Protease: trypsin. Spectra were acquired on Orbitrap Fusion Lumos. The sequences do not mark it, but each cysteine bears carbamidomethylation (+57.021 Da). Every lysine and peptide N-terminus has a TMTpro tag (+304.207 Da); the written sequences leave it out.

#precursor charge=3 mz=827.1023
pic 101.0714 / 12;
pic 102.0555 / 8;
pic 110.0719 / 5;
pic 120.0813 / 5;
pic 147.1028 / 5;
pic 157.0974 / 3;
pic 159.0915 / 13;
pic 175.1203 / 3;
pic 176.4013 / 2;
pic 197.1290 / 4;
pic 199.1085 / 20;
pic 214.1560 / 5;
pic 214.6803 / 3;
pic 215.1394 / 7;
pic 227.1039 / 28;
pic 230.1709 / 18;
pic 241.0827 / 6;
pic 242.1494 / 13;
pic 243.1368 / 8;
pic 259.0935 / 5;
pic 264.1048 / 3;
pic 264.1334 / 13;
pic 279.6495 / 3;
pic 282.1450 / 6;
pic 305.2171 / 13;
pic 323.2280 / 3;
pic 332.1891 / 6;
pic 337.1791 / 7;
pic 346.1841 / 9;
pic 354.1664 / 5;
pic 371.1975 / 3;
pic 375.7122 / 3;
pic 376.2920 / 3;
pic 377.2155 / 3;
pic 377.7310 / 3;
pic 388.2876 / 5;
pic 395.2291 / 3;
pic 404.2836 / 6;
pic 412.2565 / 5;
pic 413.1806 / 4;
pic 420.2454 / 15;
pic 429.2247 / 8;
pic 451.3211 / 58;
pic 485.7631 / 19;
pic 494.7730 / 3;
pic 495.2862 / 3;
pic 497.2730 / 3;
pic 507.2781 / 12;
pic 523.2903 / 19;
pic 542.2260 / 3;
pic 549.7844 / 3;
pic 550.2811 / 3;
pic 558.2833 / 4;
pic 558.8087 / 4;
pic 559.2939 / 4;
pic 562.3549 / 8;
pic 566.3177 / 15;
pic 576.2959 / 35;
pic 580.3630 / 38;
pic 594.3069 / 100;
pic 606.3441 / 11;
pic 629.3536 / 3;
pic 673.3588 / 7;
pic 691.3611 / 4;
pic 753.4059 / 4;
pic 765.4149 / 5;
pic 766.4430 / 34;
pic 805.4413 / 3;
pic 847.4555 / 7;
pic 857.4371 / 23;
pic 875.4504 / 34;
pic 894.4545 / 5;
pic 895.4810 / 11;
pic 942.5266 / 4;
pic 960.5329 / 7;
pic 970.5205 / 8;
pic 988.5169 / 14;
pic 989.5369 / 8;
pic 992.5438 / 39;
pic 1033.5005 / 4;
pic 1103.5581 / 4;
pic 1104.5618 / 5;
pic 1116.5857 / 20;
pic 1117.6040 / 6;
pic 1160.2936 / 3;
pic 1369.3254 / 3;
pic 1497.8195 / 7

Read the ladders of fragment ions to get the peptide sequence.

Precursor neutral mass is 2478.285 Da (m/z 827.1023, charge state 3+).

The y series goes from the C-terminus, and its starting value is water plus a proton (19.018):
y1 451.3211: +432.3033 = K(+304.21)
y2 580.3630: +129.0419 = E
y3 766.4430: +186.0800 = W
y4 895.4810: +129.0380 = E
y5 992.5438: +97.0628 = P
From the final y ion to the whole peptide (MH+): 1486.75 = an open gap

From a start of one proton (1.007), the b ions read from the N-terminal end:
b1 420.2454: +419.2381 = D with the terminal +304.21
b2 507.2781: +87.0327 = S
b3 594.3069: +87.0288 = S
b4 691.3611: +97.0542 = P
b6 875.4504: +184.0893 = a gap consistent with P + S
b7 988.5169: +113.0665 = L/I
b8 1116.5857: +128.0688 = Q

b 1116.5857 plus y 992.5438 differs from the neutral mass plus two protons by 371.17 = an open gap

From these steps alone: DSSP[184.0893 Da]LQ[371.17 Da]PEWEK. Any L could be I.

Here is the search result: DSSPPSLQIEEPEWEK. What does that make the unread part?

184.0893 Da is PS, whose residues add up to 184.085.
371.17 Da is IEE, whose residues add up to 371.169.
Total: 2478.278 Da calculated, 2478.285 Da from the precursor.

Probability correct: 0.99
What each peak is:
101.0714 → immonium Q
102.0555 → immonium E
159.0915 → immonium W
199.1085 → int(EP-CO)
214.1560 → int(LQ-CO)
215.1394 → int(IE-CO)
227.1039 → int(EP)
241.0827 → int(EE-H2O)
242.1494 → int(LQ)
243.1368 → int(IE)
259.0935 → int(EE)
264.1334 → int(SPP-H2O)
282.1450 → int(SPP)
305.2171 → whole tag
395.2291 → int(PPSL)
413.1806 → int(PEW)
420.2454 → b1
451.3211 → y1
507.2781 → b2
523.2903 → int(PPSLQ)
542.2260 → int(EPEW)
562.3549 → y2-H2O
566.3177 → a3
576.2959 → b3-H2O
580.3630 → y2
594.3069 → b3
673.3588 → b4-H2O
691.3611 → b4
766.4430 → y3
847.4555 → a6
857.4371 → b6-H2O
875.4504 → b6
895.4810 → y4
960.5329 → a7
970.5205 → b7-H2O
988.5169 → b7
992.5438 → y5
1103.5581 → y6-H2O
1104.5618 → y6-NH3
1116.5857 → b8